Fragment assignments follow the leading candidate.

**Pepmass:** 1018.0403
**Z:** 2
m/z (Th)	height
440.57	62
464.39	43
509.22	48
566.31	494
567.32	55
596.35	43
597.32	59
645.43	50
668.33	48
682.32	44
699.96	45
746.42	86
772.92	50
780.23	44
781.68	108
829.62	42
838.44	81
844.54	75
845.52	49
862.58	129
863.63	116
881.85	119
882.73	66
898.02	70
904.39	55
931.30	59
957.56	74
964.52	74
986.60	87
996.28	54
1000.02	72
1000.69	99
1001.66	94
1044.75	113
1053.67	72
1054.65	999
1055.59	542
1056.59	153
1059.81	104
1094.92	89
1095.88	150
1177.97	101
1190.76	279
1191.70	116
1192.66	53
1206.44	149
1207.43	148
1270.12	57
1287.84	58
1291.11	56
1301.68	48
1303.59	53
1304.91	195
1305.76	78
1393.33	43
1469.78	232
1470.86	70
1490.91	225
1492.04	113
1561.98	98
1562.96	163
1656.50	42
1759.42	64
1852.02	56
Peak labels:
m/z 566.31: y6
m/z 844.54: y8 +YD
m/z 957.56: y9 +I
m/z 1054.65: y10 +P
m/z 1190.76: y11 +K(+8.01)
m/z 1304.91: y12 +N
m/z 1490.91: y13 +W
m/z 1561.98: y14 +A
m/z 781.68: y14 2+
m/z 838.44: y15 2+ +L
m/z 881.85: y16 2+ +S
m/z 931.30: y17 2+ +V
m/z 845.52: b8
m/z 1469.78: b13
m/z 1287.84: y12-NH3
m/z 964.52: b9-NH3
m/z 567.32: y6 isotope
m/z 1055.59: y10 isotope
m/z 1305.76: y12 isotope
m/z 1470.86: b13 isotope
m/z 1492.04: y13 isotope
Possible identities:
1) SSVSLAWNK(+8.01)PIYDGGAPVR(+10.01), probability 99%
Molecular formula: C79[13C]12H141N19[15N]6O27; Intensity explained: 55%; Source protein: Titin (Ttn, A2ASS6); Position in protein: 26806-26824; Protein's organism: Mus musculus

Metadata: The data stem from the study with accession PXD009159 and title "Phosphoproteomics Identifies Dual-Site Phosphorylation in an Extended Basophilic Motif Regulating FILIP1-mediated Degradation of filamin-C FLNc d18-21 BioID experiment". Source organism: Mus musculus. The sample: strain: C2; material: myotubes; treatment: electrical pulse stimulation 4 h; time: differentiation day 4; extract: streptavidin pull-down of biotinylated proteins; mixed conditions: BirA* control, BirA*-FLNc d18-21 with biotin, BirA*-FLNc d18-21 without biotin. For digestion, trypsin was used. MS/MS acquired on LTQ Orbitrap Elite. MS2 resolution: low (0.5 m/z tolerance).